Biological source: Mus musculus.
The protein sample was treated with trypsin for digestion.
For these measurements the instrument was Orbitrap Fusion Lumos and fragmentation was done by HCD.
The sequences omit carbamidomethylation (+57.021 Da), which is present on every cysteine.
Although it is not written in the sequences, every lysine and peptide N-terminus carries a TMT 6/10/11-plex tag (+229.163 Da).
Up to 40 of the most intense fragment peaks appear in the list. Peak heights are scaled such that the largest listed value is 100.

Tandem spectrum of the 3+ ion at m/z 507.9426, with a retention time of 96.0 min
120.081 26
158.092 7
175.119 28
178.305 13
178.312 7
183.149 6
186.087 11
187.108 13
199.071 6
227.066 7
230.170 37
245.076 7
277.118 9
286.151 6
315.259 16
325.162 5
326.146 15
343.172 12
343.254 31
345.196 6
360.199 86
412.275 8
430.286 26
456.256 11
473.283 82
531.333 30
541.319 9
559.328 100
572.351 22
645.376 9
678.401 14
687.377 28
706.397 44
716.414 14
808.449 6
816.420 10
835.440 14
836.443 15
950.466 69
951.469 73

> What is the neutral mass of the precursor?
Multiplying (m/z − 1.00728) by 3 gives a neutral mass of 1520.806 Da.

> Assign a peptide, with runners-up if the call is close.
ISEFEDVIGQR (0.99)

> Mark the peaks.
y1: 175.119
y3: 360.199
y4: 473.283
y5: 572.351
y6: 687.377
y7: 816.420
b1: 343.254
b2: 430.286
b3: 559.328
b4: 706.397
b5: 835.440
b6: 950.466
y1-NH3: 158.092
y2-NH3: 286.151
y3-NH3: 343.172
y4-NH3: 456.256
b2-H2O: 412.275
b3-H2O: 541.319
a1: 315.259
a3: 531.333
a4: 678.401
internal-GQ: 186.087
internal-ED-H2O: 227.066
internal-ED: 245.076
internal-EF: 277.118
imm. F: 120.081
whole tag: 230.170
b5 isotope: 836.443
b6 isotope: 951.469

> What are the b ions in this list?
b1, b2, b3, b4, b5 and b6.

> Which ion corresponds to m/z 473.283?
Peak at m/z 473.283, assigned y4: the last 4 residues (IGQR), charge 1+.